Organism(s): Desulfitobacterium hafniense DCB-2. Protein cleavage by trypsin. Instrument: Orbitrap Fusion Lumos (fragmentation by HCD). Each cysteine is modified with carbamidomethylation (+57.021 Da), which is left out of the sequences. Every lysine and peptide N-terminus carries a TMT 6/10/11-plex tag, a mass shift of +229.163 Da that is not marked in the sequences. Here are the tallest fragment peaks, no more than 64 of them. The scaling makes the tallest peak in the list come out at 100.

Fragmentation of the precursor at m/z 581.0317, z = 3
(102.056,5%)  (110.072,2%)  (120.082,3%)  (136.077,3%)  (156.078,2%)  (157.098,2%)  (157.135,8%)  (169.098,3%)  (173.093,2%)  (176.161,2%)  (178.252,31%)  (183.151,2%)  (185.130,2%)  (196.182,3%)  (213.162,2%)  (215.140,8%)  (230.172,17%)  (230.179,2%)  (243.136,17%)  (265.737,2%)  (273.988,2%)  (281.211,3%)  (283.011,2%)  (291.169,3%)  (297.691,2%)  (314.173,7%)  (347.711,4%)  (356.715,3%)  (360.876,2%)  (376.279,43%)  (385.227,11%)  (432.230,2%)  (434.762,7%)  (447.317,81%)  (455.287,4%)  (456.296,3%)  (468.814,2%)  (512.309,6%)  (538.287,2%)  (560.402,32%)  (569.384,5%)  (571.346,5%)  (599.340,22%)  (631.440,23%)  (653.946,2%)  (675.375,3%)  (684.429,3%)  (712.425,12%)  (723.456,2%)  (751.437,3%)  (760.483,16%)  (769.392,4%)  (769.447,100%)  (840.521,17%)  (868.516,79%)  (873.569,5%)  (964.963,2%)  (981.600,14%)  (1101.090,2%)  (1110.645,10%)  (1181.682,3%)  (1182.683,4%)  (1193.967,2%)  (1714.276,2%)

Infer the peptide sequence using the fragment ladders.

The uncharged mass of the precursor at m/z 581.0317 (3+) is 1740.073 Da.

Reading the y ions from the C-terminus, with water plus a proton (19.018) as the start:
y1 376.279: +357.261 = K(+229.16)
y2 447.317: +71.038 = A
y3 560.402: +113.085 = L/I
y4 631.440: +71.038 = A
y5 760.483: +129.043 = E
y6 873.569: +113.086 = L/I
Taking the last y ion from MH+ leaves 867.51 = a stretch that the mass alone does not identify

b ladder (N-terminus first), start = proton (1.007):
b2 455.287: +454.280 = a gap (could be P + Q, after taking off the terminal +229.16, in either order)
b3 512.309: +57.022 = G
b4 599.340: +87.031 = S
b5 712.425: +113.085 = L/I
b6 769.447: +57.022 = G
b7 868.516: +99.069 = V
b8 981.600: +113.084 = L/I
b9 1110.645: +129.045 = E
b10 1181.682: +71.037 = A
Subtract the last b ion from the whole peptide (MH+, less water): 541.39 = a stretch that the mass alone does not identify

Result: [gap 454.280]GSLGVLEALAK, incomplete where a mass is shown. L is written for L/I.

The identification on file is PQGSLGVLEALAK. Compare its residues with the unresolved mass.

454.280 = [TMT6plex]-PQ (calculated 454.274)
Total: 1740.055 Da calculated, 1740.073 Da from the precursor.

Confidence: 0.99
Explained peaks: {"imm(E)": 102.056, "internal GV": 157.098, "internal AL-CO": 157.135, "internal AL": 185.130, "internal VL": 213.162, "internal LE-CO": 215.140, "intact tag": 230.172, "internal LE": 243.136, "internal LEA": 314.173, "y1": 376.279, "y2": 447.317, "b2": 455.287, "b3": 512.309, "y3": 560.402, "a4": 571.346, "b4": 599.340, "y4": 631.440, "a5": 684.429, "b5": 712.425, "b6-H2O": 751.437, "y5": 760.483, "b6": 769.447, "a7": 840.521, "b7": 868.516, "y6": 873.569, "b8": 981.600, "b9": 1110.645, "b10": 1181.682, "b10 isotope": 1182.683}